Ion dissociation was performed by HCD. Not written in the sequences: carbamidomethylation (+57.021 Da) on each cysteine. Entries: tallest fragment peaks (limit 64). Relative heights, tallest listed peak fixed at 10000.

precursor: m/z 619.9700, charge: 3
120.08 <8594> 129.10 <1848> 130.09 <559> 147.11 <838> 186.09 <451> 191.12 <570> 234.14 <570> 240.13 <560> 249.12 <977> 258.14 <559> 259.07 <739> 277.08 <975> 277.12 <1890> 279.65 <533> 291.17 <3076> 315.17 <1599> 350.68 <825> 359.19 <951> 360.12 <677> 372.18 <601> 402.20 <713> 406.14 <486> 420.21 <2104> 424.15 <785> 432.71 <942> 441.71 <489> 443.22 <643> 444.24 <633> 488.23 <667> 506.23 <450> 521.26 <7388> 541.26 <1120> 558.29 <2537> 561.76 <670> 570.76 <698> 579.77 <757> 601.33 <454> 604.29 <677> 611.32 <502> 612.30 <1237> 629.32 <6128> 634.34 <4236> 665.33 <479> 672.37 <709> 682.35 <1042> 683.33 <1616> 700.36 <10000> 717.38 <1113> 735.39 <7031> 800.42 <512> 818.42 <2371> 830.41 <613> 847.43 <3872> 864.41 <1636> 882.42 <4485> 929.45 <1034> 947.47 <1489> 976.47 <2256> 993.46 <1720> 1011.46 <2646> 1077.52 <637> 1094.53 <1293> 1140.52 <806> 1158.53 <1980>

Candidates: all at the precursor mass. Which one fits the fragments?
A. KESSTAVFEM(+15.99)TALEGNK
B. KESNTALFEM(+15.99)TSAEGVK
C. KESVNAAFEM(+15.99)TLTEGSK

Candidate C. Matched b and y ions stand at 3 for A, 2 for B and 23 for C.

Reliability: fairly confident, 90%
What each peak is: 120.08 [immonium F]; 129.10 [y1-18]; 130.09 [y1-17]; 147.11 [y1]; 186.09 [internal NA]; 234.14 [y2]; 240.13 [b2-18]; 249.12 [internal FE-28]; 258.14 [b2]; 259.07 [internal EM(+15.99)-18]; 277.08 [internal EM(+15.99)]; 277.12 [internal FE]; 279.65 [b5^2]; 291.17 [y3]; 315.17 [b6^2]; 350.68 [b7^2]; 359.19 [y7-18^2]; 372.18 [internal SVNA]; 402.20 [y4-18]; 406.14 [internal FEM(+15.99)-18]; 420.21 [y4]; 424.15 [internal FEM(+15.99)]; 432.71 [y8-18^2]; 441.71 [y8^2]; 444.24 [b4]; 506.23 [y9^2]; 521.26 [y5]; 541.26 [b5-17]; 558.29 [b5]; 570.76 [y10-18^2]; 579.77 [y10^2]; 601.33 [a6]; 611.32 [b6-18]; 612.30 [b6-17]; 629.32 [b6]; 634.34 [y6]; 672.37 [a7]; 682.35 [b7-18]; 683.33 [b7-17]; 700.36 [b7]; 717.38 [y7-18]; 735.39 [y7]; 818.42 [y8-64]; 830.41 [b8-17]; 847.43 [b8]; 864.41 [y8-18]; 882.42 [y8]; 947.47 [y9-64]; 976.47 [b9]; 993.46 [y9-18]; 1011.46 [y9]; 1094.53 [y10-64]; 1140.52 [y10-18]; 1158.53 [y10]